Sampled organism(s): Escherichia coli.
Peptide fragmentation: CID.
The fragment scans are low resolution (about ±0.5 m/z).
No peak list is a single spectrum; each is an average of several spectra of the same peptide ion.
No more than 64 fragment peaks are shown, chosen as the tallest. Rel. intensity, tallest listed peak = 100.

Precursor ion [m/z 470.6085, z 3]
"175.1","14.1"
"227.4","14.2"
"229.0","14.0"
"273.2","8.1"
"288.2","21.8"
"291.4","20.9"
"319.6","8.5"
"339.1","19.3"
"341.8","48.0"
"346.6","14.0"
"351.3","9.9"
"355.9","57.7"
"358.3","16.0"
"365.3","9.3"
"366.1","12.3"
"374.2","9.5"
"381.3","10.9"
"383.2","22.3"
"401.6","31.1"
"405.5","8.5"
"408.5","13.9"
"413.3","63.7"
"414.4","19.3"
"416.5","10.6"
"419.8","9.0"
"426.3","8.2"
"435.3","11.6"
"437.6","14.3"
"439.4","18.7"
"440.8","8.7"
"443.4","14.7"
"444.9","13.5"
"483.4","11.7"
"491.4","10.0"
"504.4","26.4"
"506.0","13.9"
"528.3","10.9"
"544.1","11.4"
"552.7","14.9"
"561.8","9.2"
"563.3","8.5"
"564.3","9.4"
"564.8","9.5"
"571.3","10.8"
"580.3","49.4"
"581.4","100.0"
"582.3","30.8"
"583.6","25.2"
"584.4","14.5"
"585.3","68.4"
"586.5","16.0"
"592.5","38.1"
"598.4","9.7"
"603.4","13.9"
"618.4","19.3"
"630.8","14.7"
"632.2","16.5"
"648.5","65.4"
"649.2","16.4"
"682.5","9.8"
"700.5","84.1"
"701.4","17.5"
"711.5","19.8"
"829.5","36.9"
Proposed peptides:
#1 RILVVEDEAPIR | 0.99
Calculated monoisotopic mass: 1408.8038 Da
Share of listed intensity explained: 42%
Protein match: Phosphate regulon transcriptional regulatory protein PhoB (phoB, P0AFJ5)
Residues: 4-15
Taxon: Escherichia coli
Labelled peaks:
"175.1","14.1" y1
"227.4","14.2" ?
"229.0","14.0" ?
"273.2","8.1" ?
"288.2","21.8" y2
"291.4","20.9" b5++
"319.6","8.5" ?
"339.1","19.3" ?
"341.8","48.0" ?
"346.6","14.0" ?
"351.3","9.9" ?
"355.9","57.7" b6++
"358.3","16.0" ?
"365.3","9.3" b3-H2O
"366.1","12.3" ?
"374.2","9.5" ?
"381.3","10.9" ?
"383.2","22.3" b3
"401.6","31.1" ?
"405.5","8.5" ?
"408.5","13.9" ?
"413.3","63.7" b7++
"414.4","19.3" ?
"416.5","10.6" ?
"419.8","9.0" ?
"426.3","8.2" ?
"435.3","11.6" ?
"437.6","14.3" ?
"439.4","18.7" ?
"440.8","8.7" ?
"443.4","14.7" ?
"444.9","13.5" ?
"483.4","11.7" ?
"491.4","10.0" ?
"504.4","26.4" ?
"506.0","13.9" ?
"528.3","10.9" ?
"544.1","11.4" ?
"552.7","14.9" ?
"561.8","9.2" b10++ or y10-H2O++
"563.3","8.5" ?
"564.3","9.4" ?
"564.8","9.5" ?
"571.3","10.8" y10++
"580.3","49.4" ?
"581.4","100.0" b5
"582.3","30.8" b5 M+1
"583.6","25.2" ?
"584.4","14.5" ?
"585.3","68.4" y5
"586.5","16.0" ?
"592.5","38.1" ?
"598.4","9.7" ?
"603.4","13.9" ?
"618.4","19.3" b11++ or y11-H2O++
"630.8","14.7" ?
"632.2","16.5" ?
"648.5","65.4" ?
"649.2","16.4" ?
"682.5","9.8" ?
"700.5","84.1" y6
"701.4","17.5" y6 M+1
"711.5","19.8" ?
"829.5","36.9" y7